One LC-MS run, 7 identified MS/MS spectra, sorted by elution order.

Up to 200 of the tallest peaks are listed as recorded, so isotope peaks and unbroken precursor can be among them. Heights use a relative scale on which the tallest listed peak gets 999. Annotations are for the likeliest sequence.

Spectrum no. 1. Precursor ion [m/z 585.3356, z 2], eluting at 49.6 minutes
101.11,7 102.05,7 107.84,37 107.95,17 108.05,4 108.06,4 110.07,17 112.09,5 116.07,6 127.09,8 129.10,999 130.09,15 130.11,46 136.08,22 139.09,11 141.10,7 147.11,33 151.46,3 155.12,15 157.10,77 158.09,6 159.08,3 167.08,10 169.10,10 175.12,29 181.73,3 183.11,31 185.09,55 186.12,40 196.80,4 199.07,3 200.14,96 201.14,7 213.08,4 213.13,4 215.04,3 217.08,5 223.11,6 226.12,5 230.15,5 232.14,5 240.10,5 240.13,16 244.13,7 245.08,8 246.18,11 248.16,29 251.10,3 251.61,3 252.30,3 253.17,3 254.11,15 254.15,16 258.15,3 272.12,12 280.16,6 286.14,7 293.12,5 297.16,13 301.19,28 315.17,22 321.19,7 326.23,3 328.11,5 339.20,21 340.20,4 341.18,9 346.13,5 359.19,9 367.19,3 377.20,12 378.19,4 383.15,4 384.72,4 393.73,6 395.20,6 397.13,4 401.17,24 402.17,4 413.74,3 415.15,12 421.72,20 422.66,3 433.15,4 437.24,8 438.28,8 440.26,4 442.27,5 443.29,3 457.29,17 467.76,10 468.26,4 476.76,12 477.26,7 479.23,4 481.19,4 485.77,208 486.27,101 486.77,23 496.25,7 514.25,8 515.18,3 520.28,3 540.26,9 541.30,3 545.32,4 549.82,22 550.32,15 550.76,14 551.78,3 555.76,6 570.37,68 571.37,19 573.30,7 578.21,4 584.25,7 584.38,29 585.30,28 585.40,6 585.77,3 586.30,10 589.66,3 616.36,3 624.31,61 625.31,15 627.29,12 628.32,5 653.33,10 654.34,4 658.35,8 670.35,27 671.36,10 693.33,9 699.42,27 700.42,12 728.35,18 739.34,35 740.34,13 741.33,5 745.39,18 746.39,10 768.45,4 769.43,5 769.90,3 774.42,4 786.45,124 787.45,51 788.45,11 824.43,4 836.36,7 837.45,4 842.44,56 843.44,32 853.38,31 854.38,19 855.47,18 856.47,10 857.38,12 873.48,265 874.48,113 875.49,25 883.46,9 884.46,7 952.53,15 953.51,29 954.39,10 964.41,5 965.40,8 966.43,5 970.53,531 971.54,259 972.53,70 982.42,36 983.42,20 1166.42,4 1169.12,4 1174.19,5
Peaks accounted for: 147.11 is y1; 301.19 is y3; 457.29 is y4; 570.37 is y5; 699.42 is y6; 786.45 is y7; 393.73 is y7 2+; 873.48 is y8; 437.24 is y8 2+; 970.53 is y9; 485.77 is y9 2+; 549.82 is y10 2+; 200.14 is b2; 129.10 is y1-H2O; 130.09 is y1-NH3; 186.12 is y2-H2O; 440.26 is y4-NH3; 769.43 is y7-NH3; 855.47 is y8-H2O; 952.53 is y9-H2O; 953.51 is y9-NH3; 476.76 is y9-H2O 2+; 541.30 is y10-NH3 2+; 183.11 is b2-NH3; 280.16 is b3-NH3; 157.10 is PS-CO internal; 167.08 is PS-H2O internal; 185.09 is PS internal; 217.08 is SE internal; 254.11 is PSS-H2O internal; 272.12 is PSS internal; 401.17 is PSSE internal; 514.25 is PSSEI internal; 670.35 is PSSEIR internal; 101.11 is Imm-K; 102.05 is Imm-E; 112.09 is Imm-R-NH3; 130.11 is y1-H2O M+1; 201.14 is b2 M+1; 477.26 is y9-H2O 2+ M+1; 486.27 is y9 2+ M+1; 486.77 is y9 2+ M+2; 550.32 is y10 2+ M+1; 571.37 is y5 M+1; 671.36 is PSSEIR internal M+1; 700.42 is y6 M+1; 787.45 is y7 M+1; 788.45 is y7 M+2; 874.48 is y8 M+1; 875.49 is y8 M+2; 971.54 is y9 M+1; 972.53 is y9 M+2
Likeliest peptide: AKPSSEIRPGK
Est. probability: 99%
Order taken from the database: P9-G10

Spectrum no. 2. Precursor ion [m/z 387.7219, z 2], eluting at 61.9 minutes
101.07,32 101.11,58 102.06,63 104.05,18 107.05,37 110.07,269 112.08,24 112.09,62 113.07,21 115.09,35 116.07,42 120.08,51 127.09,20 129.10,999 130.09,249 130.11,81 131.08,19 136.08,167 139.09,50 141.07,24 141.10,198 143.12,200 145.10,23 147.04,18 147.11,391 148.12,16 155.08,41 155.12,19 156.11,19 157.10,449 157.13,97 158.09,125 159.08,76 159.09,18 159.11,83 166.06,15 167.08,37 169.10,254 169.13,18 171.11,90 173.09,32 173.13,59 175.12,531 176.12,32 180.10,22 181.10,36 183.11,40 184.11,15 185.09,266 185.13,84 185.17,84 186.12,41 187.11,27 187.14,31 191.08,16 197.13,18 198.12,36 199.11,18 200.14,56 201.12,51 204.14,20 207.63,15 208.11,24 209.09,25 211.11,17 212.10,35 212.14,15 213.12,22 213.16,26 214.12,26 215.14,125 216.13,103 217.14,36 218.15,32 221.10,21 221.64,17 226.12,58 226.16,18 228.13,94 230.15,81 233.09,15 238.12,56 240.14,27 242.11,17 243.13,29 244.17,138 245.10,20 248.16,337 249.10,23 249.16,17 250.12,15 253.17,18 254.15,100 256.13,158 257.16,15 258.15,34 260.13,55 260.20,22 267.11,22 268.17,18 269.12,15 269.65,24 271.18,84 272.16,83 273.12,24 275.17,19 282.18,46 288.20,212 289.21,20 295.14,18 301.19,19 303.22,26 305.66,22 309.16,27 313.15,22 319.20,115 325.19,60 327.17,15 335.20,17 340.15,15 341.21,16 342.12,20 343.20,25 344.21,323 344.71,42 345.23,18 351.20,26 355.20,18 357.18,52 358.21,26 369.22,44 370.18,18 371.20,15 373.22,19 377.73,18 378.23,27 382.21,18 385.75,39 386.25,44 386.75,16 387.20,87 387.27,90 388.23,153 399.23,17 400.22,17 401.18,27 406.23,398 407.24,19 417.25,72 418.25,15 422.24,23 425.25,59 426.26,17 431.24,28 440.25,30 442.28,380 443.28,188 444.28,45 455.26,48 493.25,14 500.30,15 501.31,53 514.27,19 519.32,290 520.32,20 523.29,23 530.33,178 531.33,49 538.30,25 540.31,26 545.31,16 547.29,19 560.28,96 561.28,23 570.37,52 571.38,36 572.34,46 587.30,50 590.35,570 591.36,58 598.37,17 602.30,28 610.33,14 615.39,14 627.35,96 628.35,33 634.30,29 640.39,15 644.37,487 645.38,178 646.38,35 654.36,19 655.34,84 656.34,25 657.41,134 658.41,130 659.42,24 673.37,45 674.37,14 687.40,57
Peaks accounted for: 147.11 is y1; 248.16 is y2; 319.20 is y3; 406.23 is y4; 519.32 is y5; 590.35 is y6; 687.40 is y7; 344.21 is y7 2+; 185.09 is b2; 256.13 is b3; 369.22 is b4; 129.10 is y1-H2O; 130.09 is y1-NH3; 230.15 is y2-H2O; 301.19 is y3-H2O; 501.31 is y5-H2O; 572.34 is y6-H2O; 335.20 is y7-H2O 2+; 167.08 is b2-H2O; 238.12 is b3-H2O; 351.20 is b4-H2O; 610.33 is b7-H2O; 157.10 is a2; 228.13 is a3; 242.11 is SAT-H2O internal; 254.15 is AIS-H2O internal; 260.13 is SAT internal; 272.16 is AIS internal; 282.18 is PAI internal; 343.20 is AISA internal; 440.25 is PAISA internal; 101.11 is Imm-K; 130.11 is y1-H2O M+1; 148.12 is y1 M+1; 249.16 is y2 M+1; 344.71 is y7 2+ M+1; 407.24 is y4 M+1; 520.32 is y5 M+1; 591.36 is y6 M+1
Likeliest peptide: SPAISATK
Est. probability: 99%
Order taken from the database: none

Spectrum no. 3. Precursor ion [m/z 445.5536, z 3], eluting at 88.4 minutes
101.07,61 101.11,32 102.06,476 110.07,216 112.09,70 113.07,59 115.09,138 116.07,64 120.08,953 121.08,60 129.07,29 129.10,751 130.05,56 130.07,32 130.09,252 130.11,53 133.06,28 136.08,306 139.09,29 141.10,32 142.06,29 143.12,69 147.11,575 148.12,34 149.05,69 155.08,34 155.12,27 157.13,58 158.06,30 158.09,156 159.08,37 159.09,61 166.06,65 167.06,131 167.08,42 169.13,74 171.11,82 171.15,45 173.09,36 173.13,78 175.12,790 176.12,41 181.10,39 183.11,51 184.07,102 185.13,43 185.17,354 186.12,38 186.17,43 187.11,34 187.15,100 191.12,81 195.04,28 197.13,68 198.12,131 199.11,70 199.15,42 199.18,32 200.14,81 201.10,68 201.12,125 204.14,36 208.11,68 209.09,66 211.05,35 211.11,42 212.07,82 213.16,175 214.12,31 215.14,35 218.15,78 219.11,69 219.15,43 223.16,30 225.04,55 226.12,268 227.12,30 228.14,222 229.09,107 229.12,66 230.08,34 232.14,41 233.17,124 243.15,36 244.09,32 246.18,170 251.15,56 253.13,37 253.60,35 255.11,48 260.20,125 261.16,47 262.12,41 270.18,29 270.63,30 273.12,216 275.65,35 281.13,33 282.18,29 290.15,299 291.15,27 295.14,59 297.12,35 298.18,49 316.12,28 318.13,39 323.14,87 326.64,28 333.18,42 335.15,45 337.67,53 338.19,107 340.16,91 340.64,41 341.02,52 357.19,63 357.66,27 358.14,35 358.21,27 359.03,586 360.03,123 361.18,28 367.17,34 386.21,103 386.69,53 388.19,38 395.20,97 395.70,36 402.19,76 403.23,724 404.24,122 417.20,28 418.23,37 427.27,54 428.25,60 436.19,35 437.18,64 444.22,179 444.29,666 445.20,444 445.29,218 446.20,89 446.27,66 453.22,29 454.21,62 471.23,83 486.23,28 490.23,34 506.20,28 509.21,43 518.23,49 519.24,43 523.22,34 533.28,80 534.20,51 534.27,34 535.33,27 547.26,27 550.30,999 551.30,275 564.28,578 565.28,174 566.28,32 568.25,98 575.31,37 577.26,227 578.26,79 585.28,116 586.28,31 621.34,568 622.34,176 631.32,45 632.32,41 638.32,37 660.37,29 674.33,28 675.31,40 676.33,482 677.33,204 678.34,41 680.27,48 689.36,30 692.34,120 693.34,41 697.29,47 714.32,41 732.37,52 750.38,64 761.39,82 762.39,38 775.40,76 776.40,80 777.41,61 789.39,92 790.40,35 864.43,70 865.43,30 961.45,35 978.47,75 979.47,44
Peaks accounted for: 175.12 is y1; 290.15 is y2; 403.23 is y3; 550.30 is y4; 275.65 is y4 2+; 621.34 is y5; 750.38 is y6; 864.43 is y7; 978.47 is y8; 229.09 is b2; 357.19 is b3; 471.23 is b4; 585.28 is b5; 714.32 is b6; 357.66 is b6 2+; 158.09 is y1-NH3; 273.12 is y2-NH3; 386.21 is y3-NH3; 533.28 is y4-NH3; 732.37 is y6-H2O; 961.45 is y8-NH3; 212.07 is b2-NH3; 340.16 is b3-NH3; 453.22 is b4-H2O; 454.21 is b4-NH3; 568.25 is b5-NH3; 697.29 is b6-NH3; 201.10 is a2; 358.14 is NNE internal; 486.23 is KNNE internal; 101.11 is Imm-K; 102.06 is Imm-E; 112.09 is Imm-R-NH3; 120.08 is Imm-F; 121.08 is Imm-F M+1; 176.12 is y1 M+1; 291.15 is y2 M+1; 404.24 is y3 M+1; 534.27 is y4-NH3 M+1; 551.30 is y4 M+1; 586.28 is b5 M+1; 622.34 is y5 M+1; 865.43 is y7 M+1; 979.47 is y8 M+1
Likeliest peptide: NNKNNEAFLDR
Est. probability: 99%
Order taken from the database: none

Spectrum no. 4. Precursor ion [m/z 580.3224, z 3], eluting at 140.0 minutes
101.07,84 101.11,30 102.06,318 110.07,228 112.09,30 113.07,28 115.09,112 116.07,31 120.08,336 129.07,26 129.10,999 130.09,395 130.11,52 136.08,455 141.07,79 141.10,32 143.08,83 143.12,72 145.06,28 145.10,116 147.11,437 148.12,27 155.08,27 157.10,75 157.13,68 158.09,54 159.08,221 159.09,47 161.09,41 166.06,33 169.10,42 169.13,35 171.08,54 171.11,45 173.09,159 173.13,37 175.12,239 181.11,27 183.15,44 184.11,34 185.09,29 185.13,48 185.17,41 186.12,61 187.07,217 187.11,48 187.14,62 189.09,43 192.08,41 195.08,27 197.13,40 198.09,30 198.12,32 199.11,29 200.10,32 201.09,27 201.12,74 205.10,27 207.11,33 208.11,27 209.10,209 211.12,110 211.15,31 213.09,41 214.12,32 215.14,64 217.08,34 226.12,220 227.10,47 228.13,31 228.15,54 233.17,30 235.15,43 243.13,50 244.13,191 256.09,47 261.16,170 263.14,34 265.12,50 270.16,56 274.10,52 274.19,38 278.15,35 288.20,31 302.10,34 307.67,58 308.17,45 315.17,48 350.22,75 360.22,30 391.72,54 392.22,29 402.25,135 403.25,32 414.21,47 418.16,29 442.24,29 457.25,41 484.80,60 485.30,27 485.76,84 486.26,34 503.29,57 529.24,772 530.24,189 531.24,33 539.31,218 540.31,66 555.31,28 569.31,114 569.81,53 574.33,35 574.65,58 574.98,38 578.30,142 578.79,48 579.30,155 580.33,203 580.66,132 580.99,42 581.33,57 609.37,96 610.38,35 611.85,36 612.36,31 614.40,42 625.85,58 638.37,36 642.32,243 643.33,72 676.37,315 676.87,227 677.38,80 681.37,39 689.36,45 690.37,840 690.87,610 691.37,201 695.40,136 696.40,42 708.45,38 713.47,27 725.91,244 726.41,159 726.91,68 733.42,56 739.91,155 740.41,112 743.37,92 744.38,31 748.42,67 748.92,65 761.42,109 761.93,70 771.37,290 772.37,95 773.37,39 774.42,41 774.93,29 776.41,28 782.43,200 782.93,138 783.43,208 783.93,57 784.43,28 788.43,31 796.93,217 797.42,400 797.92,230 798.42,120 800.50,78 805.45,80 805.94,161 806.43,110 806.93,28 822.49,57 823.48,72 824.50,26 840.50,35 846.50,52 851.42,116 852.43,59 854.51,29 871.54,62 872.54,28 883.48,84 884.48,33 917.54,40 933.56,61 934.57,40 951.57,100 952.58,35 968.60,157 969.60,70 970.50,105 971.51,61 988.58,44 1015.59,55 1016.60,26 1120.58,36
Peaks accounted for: 147.11 is y1; 261.16 is y2; 360.22 is y3; 871.54 is y7; 968.60 is y8; 484.80 is y8 2+; 228.15 is b2; 414.21 is b4; 529.24 is b5; 265.12 is b5 2+; 642.32 is b6; 771.37 is b7; 569.31 is b10 2+; 625.85 is b11 2+; 690.37 is b12 2+; 739.91 is b13 2+; 796.93 is b14 2+; 129.10 is y1-H2O; 130.09 is y1-NH3; 244.13 is y2-NH3; 854.51 is y7-NH3; 951.57 is y8-NH3; 211.12 is b2-NH3; 1120.58 is b10-NH3; 681.37 is b12-H2O 2+; 743.37 is a7; 574.65 is parent-NH3 3+; 580.33 is parent 3+; 302.10 is GED internal; 609.37 is PLRLE internal; 708.45 is PLRLEV internal; 101.11 is Imm-K; 102.06 is Imm-E; 112.09 is Imm-R-NH3; 130.11 is y1-H2O M+1; 148.12 is y1 M+1; 485.30 is y8 2+ M+1; 530.24 is b5 M+1; 531.24 is b5 M+2; 569.81 is b10 2+ M+1; 574.98 is parent-NH3 3+ M+1; 580.66 is parent 3+ M+1; 580.99 is parent 3+ M+2; 581.33 is parent 3+ M+3; 610.38 is PLRLE internal M+1; 643.33 is b6 M+1; 690.87 is b12 2+ M+1; 691.37 is b12 2+ M+2; 740.41 is b13 2+ M+1; 744.38 is a7 M+1; 772.37 is b7 M+1; 773.37 is b7 M+2; 797.42 is b14 2+ M+1; 797.92 is b14 2+ M+2; 798.42 is b14 2+ M+3; 872.54 is y7 M+1; 952.58 is y8-NH3 M+1; 969.60 is y8 M+1
Likeliest peptide: ARGEDIEPLRLEVNK
Est. probability: 99%
Order taken from the database: A1-R2, G3-E4, L9-R10

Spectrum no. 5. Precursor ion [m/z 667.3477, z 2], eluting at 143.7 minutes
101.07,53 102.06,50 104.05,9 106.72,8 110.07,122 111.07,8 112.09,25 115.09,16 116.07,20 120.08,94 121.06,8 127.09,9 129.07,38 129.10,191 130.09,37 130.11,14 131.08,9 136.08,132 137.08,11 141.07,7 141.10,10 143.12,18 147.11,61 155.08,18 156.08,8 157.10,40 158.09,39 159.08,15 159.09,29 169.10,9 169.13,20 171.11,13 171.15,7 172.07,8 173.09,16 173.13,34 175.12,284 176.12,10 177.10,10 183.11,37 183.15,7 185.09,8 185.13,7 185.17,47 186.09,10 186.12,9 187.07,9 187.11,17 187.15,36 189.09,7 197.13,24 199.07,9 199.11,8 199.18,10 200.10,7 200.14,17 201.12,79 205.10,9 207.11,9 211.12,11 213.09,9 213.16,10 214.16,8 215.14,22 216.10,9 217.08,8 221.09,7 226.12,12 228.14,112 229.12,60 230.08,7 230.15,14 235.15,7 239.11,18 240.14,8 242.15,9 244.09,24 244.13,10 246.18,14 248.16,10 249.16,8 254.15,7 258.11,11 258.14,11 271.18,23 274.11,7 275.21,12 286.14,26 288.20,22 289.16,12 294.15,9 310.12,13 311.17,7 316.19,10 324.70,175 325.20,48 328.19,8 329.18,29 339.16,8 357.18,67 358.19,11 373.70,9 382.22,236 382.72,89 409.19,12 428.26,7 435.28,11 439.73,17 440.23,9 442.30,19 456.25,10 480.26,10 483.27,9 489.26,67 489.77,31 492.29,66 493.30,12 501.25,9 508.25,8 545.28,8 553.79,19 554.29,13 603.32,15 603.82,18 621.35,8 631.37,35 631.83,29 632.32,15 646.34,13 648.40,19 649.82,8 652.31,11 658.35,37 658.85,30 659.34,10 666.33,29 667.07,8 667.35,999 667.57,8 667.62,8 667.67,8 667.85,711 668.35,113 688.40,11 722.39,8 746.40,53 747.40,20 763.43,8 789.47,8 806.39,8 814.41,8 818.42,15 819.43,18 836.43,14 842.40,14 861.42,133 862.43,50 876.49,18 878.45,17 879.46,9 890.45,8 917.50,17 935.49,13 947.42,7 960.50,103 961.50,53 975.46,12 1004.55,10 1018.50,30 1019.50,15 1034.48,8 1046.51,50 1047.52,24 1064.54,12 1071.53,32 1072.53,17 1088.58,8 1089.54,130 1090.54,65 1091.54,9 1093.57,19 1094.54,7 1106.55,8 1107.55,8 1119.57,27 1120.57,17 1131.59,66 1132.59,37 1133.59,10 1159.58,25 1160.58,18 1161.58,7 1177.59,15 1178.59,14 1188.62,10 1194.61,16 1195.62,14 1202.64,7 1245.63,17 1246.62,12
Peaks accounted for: 175.12 is y1; 288.20 is y2; 435.28 is y3; 492.29 is y4; 648.40 is y5; 763.43 is y6; 382.22 is y6 2+; 878.45 is y7; 439.73 is y7 2+; 489.26 is y8 2+; 553.79 is y9 2+; 603.32 is y10 2+; 631.83 is y11 2+; 129.07 is b2; 228.14 is b3; 357.18 is b4; 456.25 is b5; 842.40 is b8; 1159.58 is b11; 158.09 is y1-NH3; 271.18 is y2-NH3; 631.37 is y5-NH3; 746.40 is y6-NH3; 373.70 is y6-NH3 2+; 861.42 is y7-NH3; 960.50 is y8-NH3; 480.26 is y8-H2O 2+; 1089.54 is y9-NH3; 1188.62 is y10-NH3; 1245.63 is y11-NH3; 101.07 is a2; 200.14 is a3; 329.18 is a4; 814.41 is a8; 1131.59 is a11; 658.35 is parent-H2O 2+; 667.35 is parent 2+; 129.10 is GV-CO internal; 157.10 is GV internal; 177.10 is GF-CO internal; 201.12 is VE-CO internal; 205.10 is GF internal; 229.12 is VE internal; 286.14 is GVE internal; 328.19 is VEV internal; 102.06 is Imm-E; 112.09 is Imm-R-NH3; 120.08 is Imm-F; 130.11 is GV-CO internal M+1; 176.12 is y1 M+1; 382.72 is y6 2+ M+1; 440.23 is y7 2+ M+1; 489.77 is y8 2+ M+1; 493.30 is y4 M+1; 554.29 is y9 2+ M+1; 603.82 is y10 2+ M+1; 658.85 is parent-H2O 2+ M+1; 747.40 is y6-NH3 M+1; 862.43 is y7-NH3 M+1; 879.46 is y7 M+1; 961.50 is y8-NH3 M+1; 1090.54 is y9-NH3 M+1; 1091.54 is y9-NH3 M+2; 1132.59 is a11 M+1; 1133.59 is a11 M+2; 1160.58 is b11 M+1; 1161.58 is b11 M+2
Likeliest peptide: AGVEVDDRGFIR
Est. probability: 99%
Order taken from the database: none

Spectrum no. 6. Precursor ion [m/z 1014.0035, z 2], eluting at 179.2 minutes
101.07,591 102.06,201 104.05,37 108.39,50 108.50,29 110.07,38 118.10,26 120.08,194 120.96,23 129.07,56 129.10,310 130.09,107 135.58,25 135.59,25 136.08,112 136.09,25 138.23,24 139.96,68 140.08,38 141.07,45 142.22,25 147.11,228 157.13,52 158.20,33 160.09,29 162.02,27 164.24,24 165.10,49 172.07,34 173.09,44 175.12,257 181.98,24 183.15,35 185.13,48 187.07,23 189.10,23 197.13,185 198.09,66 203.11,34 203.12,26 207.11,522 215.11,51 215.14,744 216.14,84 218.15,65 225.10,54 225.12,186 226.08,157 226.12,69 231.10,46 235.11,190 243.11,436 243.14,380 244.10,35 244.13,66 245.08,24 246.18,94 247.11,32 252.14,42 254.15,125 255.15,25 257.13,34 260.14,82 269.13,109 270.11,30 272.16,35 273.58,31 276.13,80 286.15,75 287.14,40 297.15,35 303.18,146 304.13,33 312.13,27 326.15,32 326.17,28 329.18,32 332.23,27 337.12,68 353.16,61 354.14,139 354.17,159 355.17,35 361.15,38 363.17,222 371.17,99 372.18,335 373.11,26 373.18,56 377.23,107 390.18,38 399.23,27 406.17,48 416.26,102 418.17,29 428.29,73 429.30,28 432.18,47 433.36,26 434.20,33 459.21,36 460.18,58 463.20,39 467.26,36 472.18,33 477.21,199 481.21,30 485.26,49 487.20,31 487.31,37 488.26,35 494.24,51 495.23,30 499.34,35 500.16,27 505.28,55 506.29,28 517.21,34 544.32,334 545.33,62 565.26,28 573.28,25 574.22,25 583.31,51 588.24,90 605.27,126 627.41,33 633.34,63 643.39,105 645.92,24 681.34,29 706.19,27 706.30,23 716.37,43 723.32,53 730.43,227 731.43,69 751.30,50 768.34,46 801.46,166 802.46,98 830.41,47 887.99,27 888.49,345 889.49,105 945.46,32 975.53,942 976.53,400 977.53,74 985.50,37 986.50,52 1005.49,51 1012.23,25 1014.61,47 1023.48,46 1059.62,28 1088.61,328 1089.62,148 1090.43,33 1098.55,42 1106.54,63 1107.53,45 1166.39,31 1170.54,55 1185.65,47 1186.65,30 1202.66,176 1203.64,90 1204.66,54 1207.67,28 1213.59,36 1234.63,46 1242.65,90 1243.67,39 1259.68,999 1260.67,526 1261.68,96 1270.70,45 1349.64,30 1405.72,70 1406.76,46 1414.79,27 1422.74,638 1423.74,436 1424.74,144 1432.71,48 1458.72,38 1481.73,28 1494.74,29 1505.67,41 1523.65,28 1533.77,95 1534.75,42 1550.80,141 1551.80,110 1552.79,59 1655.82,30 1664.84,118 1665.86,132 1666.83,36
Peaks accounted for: 175.12 is y1; 303.18 is y2; 416.26 is y3; 544.32 is y5; 643.39 is y6; 730.43 is y7; 801.46 is y8; 888.49 is y9; 975.53 is y10; 488.26 is y10 2+; 1088.61 is y11; 1202.66 is y12; 1259.68 is y13; 1422.74 is y14; 1550.80 is y15; 1664.84 is y16; 235.11 is b2; 363.17 is b3; 477.21 is b4; 605.27 is b5; 768.34 is b6; 286.15 is y2-NH3; 399.23 is y3-NH3; 1242.65 is y13-NH3; 1405.72 is y14-NH3; 1533.77 is y15-NH3; 460.18 is b4-NH3; 588.24 is b5-NH3; 751.30 is b6-NH3; 207.11 is a2; 1005.49 is parent-NH3 2+; 129.07 is GA internal; 157.13 is AI-CO internal; 172.07 is GN internal; 185.13 is AI internal; 215.11 is QN-CO internal; 243.11 is QN internal; 276.13 is FQ internal; 371.17 is QNQ internal; 390.18 is FQN internal; 406.17 is NQY internal; 101.07 is Imm-Q; 120.08 is Imm-F; 136.08 is Imm-Y; 545.33 is y5 M+1; 731.43 is y7 M+1; 802.46 is y8 M+1; 889.49 is y9 M+1; 976.53 is y10 M+1; 977.53 is y10 M+2; 1089.62 is y11 M+1; 1260.67 is y13 M+1; 1261.68 is y13 M+2; 1423.74 is y14 M+1; 1424.74 is y14 M+2; 1551.80 is y15 M+1
Likeliest peptide: SFQNQYGNISSASVGAIQR
Est. probability: 99%
Order taken from the database: S1-F2, G15-A16

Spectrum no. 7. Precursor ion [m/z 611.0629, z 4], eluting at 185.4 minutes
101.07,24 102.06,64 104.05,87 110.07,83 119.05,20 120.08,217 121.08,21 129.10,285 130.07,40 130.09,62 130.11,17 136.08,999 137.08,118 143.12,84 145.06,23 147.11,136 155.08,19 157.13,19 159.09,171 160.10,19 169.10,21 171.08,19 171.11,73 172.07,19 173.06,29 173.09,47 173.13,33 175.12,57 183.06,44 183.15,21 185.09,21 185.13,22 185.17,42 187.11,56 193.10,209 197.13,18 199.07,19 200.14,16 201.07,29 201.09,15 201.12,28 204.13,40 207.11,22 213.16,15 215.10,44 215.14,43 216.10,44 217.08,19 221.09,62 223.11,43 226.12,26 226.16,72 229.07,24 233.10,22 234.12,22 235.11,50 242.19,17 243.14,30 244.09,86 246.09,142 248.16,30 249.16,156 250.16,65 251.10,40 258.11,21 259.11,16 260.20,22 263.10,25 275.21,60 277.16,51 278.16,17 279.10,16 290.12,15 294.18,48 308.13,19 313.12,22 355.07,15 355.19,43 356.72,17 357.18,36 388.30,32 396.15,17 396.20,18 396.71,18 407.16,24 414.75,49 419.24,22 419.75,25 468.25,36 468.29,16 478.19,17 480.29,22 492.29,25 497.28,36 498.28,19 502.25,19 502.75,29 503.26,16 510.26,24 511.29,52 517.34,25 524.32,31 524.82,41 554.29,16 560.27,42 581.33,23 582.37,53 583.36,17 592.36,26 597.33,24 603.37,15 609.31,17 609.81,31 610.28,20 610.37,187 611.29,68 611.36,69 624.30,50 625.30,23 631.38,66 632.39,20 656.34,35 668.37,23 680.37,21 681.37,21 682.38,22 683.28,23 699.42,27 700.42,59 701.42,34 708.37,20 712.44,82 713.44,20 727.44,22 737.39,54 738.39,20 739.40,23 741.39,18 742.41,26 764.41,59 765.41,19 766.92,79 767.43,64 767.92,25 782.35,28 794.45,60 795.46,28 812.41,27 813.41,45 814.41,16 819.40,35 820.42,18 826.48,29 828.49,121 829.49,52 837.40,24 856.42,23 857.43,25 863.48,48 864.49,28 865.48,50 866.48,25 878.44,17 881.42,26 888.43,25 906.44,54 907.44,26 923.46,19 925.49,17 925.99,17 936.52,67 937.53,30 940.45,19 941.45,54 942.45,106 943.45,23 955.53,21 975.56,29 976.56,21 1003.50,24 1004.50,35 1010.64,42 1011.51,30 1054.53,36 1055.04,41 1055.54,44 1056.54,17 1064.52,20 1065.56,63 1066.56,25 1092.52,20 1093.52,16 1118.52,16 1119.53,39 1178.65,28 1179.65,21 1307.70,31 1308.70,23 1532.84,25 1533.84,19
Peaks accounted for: 147.11 is y1; 275.21 is y2; 388.30 is y3; 517.34 is y4; 631.38 is y5; 794.45 is y6; 865.48 is y7; 936.52 is y8; 1065.56 is y9; 1178.65 is y10; 1307.70 is y11; 1532.84 is y13; 766.92 is y13 2+; 925.49 is y16 2+; 1054.53 is y19 2+; 171.11 is b2; 129.10 is y1-H2O; 130.09 is y1-NH3; 143.12 is a2; 259.11 is SGN internal; 290.12 is GYS-H2O internal; 308.13 is GYS internal; 357.18 is NEL internal; 407.16 is YNE internal; 478.19 is AYNE internal; 597.33 is PKEIE internal; 668.37 is PKEIEA internal; 102.06 is Imm-E; 136.08 is Imm-Y; 130.11 is y1-H2O M+1; 137.08 is Imm-Y M+1; 632.39 is y5 M+1; 767.43 is y13 2+ M+1; 795.46 is y6 M+1; 866.48 is y7 M+1; 925.99 is y16 2+ M+1; 937.53 is y8 M+1; 1055.04 is y19 2+ M+1; 1055.54 is y19 2+ M+2; 1066.56 is y9 M+1; 1179.65 is y10 M+1; 1308.70 is y11 M+1; 1533.84 is y13 M+1
Likeliest peptide: LGYSGNTTDPKEIEAAYNELKK
Est. probability: 99%
Order taken from the database: L1-G2, S4-N6, T7-D9, P10-K11

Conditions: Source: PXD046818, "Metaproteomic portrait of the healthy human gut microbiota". Recorded for this sample: organism: human gut metagenome; material: feces; clinical group: healthy. The sample was digested using trypsin. Fragmentation was carried out by HCD, with orbitrap as the instrument.